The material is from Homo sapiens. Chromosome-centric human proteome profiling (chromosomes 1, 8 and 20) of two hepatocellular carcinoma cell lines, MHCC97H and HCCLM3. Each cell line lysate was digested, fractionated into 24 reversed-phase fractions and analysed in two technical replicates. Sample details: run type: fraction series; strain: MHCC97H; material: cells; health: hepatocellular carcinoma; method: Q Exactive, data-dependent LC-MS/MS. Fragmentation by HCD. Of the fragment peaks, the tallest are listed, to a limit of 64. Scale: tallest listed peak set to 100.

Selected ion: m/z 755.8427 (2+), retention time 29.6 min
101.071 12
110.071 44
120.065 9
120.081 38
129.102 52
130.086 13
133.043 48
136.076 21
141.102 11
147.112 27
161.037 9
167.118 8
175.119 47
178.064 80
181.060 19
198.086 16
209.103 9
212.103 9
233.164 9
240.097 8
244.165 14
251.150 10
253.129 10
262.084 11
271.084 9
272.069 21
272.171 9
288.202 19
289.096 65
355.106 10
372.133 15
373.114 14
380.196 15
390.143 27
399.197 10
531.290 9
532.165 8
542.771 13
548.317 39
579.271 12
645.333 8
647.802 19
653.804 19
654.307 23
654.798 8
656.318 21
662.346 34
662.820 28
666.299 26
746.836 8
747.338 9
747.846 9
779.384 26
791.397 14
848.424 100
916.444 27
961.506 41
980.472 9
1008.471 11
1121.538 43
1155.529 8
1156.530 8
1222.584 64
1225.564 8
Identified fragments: 101.071 (Imm-Q) | 133.043 (a1) | 136.076 (Imm-Y) | 175.119 (y1) | 212.103 (int(NP)) | 262.084 (int(TC[Carbamidomethyl])) | 271.084 (b2-18) | 272.069 (b2-17) | 288.202 (y2) | 289.096 (b2) | 372.133 (b3-18) | 373.114 (b3-17) | 390.143 (b3) | 531.290 (y4-17) | 532.165 (b4-18) | 548.317 (y4) | 645.333 (y5-17) | 746.836 (precursor-18^2) | 747.338 (precursor-18^2 iso1) | 747.846 (precursor-18^2 iso2) | 791.397 (y6) | 848.424 (y7) | 961.506 (y8) | 1121.538 (y9) | 1222.584 (y10)
Hits:
#1 C[Carbamidomethyl]QTC[Carbamidomethyl]LGENPYIR - 99%
Calculated monoisotopic mass: 1509.6704 Da; Precursor error: +0.3 ppm; Explained intensity: 48%; Bond coverage: 8 of 11; Taxon: Homo sapiens; Precursor neutral mass: 1509.671 Da; Stretches of unproven order: C1-Q2, E7-N8, P9-Y10